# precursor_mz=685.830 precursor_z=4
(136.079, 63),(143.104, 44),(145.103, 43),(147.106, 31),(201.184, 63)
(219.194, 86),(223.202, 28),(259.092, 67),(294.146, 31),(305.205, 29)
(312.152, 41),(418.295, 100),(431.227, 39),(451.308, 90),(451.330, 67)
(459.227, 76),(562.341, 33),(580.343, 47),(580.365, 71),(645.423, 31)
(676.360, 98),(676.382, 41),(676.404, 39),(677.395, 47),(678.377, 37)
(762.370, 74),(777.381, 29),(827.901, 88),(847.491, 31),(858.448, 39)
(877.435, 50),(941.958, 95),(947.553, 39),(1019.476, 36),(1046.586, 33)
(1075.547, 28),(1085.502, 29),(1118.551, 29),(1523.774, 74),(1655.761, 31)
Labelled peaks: 451.31 [y1 +K[iTRAQ8plex]] | 580.37 [y2 +E] | 858.45 [y4 +FM] | 418.30 [b1 +[iTRAQ8plex]-L] | 1523.77 [b10] | 762.37 [b10(2+)] | 827.90 [b11(2+) +M] | 877.44 [b12(2+) +V] | 941.96 [b13(2+) +E] | 562.34 [y2-H2O] | 136.08 [imm. Y]
Putative IDs:
1. [iTRAQ8plex]-LAEQAERYEEMVEFMEK[iTRAQ8plex] - very likely
Modified residues: an iTRAQ 8-plex tag on the N-terminus and an iTRAQ 8-plex tag on K17
Elemental formula: C106[13C]14H190N28[15N]2O38S2
Share of listed intensity explained: 38%

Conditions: Sample from Arachis hypogaea. Experimental condition: run type: fraction series; material: shell; extract: high-pH reversed-phase peptide fraction; itraq channels: mixed treatment conditions. Cleavage enzyme: trypsin. MS used: TripleTOF 5600.